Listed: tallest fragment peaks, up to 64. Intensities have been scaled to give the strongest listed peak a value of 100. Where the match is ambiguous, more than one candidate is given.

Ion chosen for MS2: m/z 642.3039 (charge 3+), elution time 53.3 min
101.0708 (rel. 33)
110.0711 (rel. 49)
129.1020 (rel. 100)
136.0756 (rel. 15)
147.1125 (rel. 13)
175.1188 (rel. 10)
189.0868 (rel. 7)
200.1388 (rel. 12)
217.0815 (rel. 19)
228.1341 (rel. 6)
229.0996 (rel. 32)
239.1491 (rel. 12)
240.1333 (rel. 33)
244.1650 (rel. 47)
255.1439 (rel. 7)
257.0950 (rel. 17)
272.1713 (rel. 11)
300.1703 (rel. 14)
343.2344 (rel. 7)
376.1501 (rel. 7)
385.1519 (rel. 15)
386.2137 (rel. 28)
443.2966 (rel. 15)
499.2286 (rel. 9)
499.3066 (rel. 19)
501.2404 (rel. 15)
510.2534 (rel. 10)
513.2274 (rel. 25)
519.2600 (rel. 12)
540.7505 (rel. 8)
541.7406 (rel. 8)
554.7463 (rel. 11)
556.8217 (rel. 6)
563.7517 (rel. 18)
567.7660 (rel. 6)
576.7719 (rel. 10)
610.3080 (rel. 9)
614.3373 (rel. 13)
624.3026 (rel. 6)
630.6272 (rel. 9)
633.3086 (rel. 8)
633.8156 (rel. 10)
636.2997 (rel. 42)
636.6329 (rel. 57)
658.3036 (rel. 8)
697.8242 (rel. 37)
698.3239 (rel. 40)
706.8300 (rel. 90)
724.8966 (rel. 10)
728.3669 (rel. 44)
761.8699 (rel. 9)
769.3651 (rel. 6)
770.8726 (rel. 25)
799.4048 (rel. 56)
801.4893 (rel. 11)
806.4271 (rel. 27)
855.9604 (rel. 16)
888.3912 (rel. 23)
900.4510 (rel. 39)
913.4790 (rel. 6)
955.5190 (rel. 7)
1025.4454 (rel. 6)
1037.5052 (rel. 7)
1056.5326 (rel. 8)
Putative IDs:
- C(+57.02)IQ(-17.03)KPYDHTANLDNPR - uncertain, 60%
Measured neutral mass: 1923.890 Da
Annotated peaks:
706.8300	y12++
636.6329	precursor-NH3+++
799.4048	y7+
110.0711	imm(H)
728.3669	y6+
636.2997	precursor-H2O+++
698.3239	y12-H2O++ 13C
900.4510	y8+
697.8242	y12-H2O++
240.1333	Q(-17.03)K internal
386.2137	y3+
513.2274	b8++
770.8726	y13++
888.3912	b7+
563.7517	b9++
501.2404	y4+
136.0756	imm(Y)
385.1519	b3+
200.1388	NL-CO internal
519.2600	y9++
554.7463	b9-H2O++
272.1713	y2+
576.7719	y10++
510.2534	y9-H2O++
175.1188	y1+
761.8699	y13-H2O++
658.3036	y11++
255.1439	y2-NH3+
1037.5052	y9+
376.1501	PYD internal
567.7660	y10-H2O++
228.1341	NL internal
1025.4454	b8+

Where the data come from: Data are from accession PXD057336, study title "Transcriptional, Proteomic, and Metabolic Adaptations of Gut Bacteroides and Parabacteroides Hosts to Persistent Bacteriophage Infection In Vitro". The peptides result from digestion with trypsin. The spectra come from Orbitrap Exploris 480, and fragmentation was by HCD.